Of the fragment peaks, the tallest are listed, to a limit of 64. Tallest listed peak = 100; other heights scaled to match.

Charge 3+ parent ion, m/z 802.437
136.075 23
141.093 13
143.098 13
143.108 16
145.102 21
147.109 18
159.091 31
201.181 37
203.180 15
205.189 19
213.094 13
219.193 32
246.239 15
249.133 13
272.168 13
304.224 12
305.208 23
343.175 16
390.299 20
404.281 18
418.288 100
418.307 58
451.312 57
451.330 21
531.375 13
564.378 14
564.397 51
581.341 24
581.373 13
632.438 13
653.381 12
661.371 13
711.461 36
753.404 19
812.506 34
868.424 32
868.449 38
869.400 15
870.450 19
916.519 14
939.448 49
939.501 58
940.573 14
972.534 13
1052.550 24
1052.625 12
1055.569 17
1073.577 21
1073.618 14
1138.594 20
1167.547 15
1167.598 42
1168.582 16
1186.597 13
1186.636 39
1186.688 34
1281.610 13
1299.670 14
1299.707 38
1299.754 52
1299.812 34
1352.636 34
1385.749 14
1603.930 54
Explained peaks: [(451.312, "y1 +K[iTRAQ8plex]"), (564.397, "y2 +I"), (711.461, "y3 +F"), (812.506, "y4 +T"), (940.573, "y5 +Q"), (418.288, "b1 +[iTRAQ8plex]-L"), (753.404, "b4 +YGD"), (868.424, "b5 +D"), (939.448, "b6 +A"), (1052.550, "b7 +L"), (1167.598, "b8 +D"), (1281.610, "b9 +N"), (1352.636, "b10 +A"), (390.299, "a1"), (136.075, "imm. Y"), (305.208, "whole tag")]
Top candidate: [iTRAQ8plex]-LYGDDALDNALQTFIK[iTRAQ8plex] [99%]
Modifications: an iTRAQ 8-plex tag on the N-terminus and an iTRAQ 8-plex tag on K16; Monoisotopic mass: 2404.3099 Da; Share of listed intensity explained: 35%; Cleavages seen: 13 of 15; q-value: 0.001; Organism: Felis catus

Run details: The sample was sourced from Felis catus. Sample details: time: 7 days post-infection. The digestion used trypsin. Run on TripleTOF 5600.